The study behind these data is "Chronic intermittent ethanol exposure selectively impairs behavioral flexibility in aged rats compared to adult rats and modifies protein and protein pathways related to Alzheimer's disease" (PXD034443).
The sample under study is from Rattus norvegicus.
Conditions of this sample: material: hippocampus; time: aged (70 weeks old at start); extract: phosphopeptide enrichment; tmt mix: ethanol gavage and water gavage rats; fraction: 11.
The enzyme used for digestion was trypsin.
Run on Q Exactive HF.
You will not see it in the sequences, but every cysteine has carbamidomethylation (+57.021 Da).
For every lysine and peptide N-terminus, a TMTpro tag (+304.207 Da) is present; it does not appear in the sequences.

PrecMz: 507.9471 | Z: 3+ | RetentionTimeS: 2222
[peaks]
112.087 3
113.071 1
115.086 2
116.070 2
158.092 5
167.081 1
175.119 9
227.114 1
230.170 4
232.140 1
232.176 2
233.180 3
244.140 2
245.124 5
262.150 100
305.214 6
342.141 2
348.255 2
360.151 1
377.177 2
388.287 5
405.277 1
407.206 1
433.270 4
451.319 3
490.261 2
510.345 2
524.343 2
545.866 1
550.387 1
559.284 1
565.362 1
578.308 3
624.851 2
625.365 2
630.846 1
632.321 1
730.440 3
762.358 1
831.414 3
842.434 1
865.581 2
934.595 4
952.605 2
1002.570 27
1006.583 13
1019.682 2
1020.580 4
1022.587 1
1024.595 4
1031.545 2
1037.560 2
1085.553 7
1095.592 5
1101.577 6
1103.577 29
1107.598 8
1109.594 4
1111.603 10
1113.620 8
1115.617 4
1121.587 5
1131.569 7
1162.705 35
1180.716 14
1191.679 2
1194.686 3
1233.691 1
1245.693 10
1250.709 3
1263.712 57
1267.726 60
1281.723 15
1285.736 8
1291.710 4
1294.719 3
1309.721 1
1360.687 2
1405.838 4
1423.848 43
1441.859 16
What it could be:
1) QKS[Phospho]IDSR - 99%
Modified residues: phosphorylation on S3 | Chemical formula: C49[13C]14H111N14[15N]4O22P | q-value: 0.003 | Order not fixed by the main ion series: none
Interpreted peaks: 175.119 -> y1, 262.150 -> y2, 377.177 -> y3, 490.261 -> y4, 433.270 -> b1, 865.581 -> b2, 630.846 -> b5^2, 158.092 -> y1-NH3, 244.140 -> y2-H2O, 245.124 -> y2-NH3, 360.151 -> y3-NH3, 559.284 -> y5-H3PO4, 934.595 -> b3-H3PO4, 524.343 -> b4-H3PO4^2, 1162.705 -> b5-H3PO4, 405.277 -> a1, 112.087 -> Imm-R-NH3, 305.214 -> whole tag